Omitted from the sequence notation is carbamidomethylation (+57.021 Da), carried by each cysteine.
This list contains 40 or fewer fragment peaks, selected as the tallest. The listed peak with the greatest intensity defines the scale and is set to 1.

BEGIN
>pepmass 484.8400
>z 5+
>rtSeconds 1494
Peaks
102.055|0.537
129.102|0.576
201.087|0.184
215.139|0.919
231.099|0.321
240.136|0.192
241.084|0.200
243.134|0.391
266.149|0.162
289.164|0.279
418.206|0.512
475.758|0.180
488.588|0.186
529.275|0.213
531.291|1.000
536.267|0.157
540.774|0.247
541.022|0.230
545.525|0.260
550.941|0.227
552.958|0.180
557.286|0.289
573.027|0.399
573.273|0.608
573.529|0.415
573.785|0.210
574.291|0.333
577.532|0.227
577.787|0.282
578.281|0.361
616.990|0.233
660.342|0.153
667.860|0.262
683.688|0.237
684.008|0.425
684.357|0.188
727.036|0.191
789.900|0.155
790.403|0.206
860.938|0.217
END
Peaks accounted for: 102.06 = imm. E, 215.14 = a2, 243.13 = b2, 266.15 = y4++, 289.16 = y2, 418.21 = y3, 488.59 = y12+++, 531.29 = y4, 574.29 = y15+++, 616.99 = y16+++, 667.86 = y11++, 683.69 = y18+++, 789.90 = y13++, 790.40 = y13++ 13C, 860.94 = y15++
Best candidate: LEEAEKAADESERGM[+15.9949]KVIENR
Posterior probability: 90%
Modified residues: oxidation on M15; Chemical formula: C98H166N30O39S; Mass error: -0.5 ppm; Precursor neutral mass: 2419.164 Da; Order not shown by the fragments: L1-E2, A4-E5, S11-V17, N20-R21

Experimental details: Species of origin: Homo sapiens. Enzymatic digestion was performed using trypsin. Peptides were fragmented with HCD.